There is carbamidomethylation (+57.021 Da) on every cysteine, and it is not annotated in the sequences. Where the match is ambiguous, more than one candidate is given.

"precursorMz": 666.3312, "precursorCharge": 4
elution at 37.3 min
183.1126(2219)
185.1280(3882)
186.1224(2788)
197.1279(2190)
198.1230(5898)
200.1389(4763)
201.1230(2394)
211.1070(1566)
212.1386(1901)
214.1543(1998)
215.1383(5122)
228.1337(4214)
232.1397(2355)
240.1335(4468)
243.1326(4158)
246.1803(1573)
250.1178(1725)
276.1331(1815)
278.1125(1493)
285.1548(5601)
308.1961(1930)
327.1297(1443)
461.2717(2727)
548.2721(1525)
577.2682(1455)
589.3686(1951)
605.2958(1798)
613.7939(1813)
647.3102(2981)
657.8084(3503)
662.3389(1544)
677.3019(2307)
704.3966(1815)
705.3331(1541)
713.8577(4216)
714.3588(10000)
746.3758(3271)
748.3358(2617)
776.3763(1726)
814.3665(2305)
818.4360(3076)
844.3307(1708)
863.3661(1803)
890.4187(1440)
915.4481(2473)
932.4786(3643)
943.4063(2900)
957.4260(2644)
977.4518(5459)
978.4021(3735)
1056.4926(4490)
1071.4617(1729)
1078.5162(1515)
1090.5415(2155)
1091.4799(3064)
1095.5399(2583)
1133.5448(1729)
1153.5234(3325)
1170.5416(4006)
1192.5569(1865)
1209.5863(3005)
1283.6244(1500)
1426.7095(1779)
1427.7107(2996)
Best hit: no peptide assigned
Precursor neutral mass: 2661.296 Da

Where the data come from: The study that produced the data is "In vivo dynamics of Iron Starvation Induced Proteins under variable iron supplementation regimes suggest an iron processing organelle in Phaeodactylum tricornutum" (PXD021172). Derived from Phaeodactylum tricornutum. Conditions of this sample: material: cells. Proteolytic enzyme: trypsin. Recorded on Q Exactive Plus.